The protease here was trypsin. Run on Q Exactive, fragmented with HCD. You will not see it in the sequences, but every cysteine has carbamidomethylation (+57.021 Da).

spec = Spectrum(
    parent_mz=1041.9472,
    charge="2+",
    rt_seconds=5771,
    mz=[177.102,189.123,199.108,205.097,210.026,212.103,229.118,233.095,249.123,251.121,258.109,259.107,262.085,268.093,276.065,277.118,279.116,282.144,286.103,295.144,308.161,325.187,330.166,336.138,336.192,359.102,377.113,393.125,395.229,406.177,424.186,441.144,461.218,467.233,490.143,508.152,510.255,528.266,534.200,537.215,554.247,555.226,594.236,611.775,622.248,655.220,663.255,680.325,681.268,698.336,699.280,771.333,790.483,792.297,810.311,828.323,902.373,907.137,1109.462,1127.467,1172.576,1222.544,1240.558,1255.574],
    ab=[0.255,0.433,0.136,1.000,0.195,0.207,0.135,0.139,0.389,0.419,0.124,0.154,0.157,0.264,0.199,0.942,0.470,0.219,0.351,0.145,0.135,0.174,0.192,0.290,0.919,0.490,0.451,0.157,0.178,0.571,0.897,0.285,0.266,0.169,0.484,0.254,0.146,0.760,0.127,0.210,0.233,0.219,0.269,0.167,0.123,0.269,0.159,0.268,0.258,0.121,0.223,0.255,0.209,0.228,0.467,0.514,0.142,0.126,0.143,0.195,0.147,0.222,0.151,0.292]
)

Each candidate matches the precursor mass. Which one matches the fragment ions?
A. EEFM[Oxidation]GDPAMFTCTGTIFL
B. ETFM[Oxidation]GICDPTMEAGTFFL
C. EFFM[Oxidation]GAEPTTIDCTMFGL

C, which is EFFM[Oxidation]GAEPTTIDCTMFGL. A count of matched b and y ions gives 0 for A, 0 for B and 10 for C.

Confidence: 99%
Matched peaks:
y2 189.12
a2 249.12
int(GAE) 258.11
b2-H2O 259.11
b2 277.12
int(TID) 330.17
int(MFG) 336.14
y3 336.19
int(DCT-H2O) 359.10
int(DCT) 377.11
int(CTM) 393.13
b3-H2O 406.18
b3 424.19
y4 467.23
int(DCTM) 508.15
int(PTTID) 528.27
b6-H2O 681.27
b6 699.28
b7-H2O 810.31
b7 828.32
b10-H2O 1109.46
b10 1127.47
b11-H2O 1222.54
b11 1240.56
y11 1255.57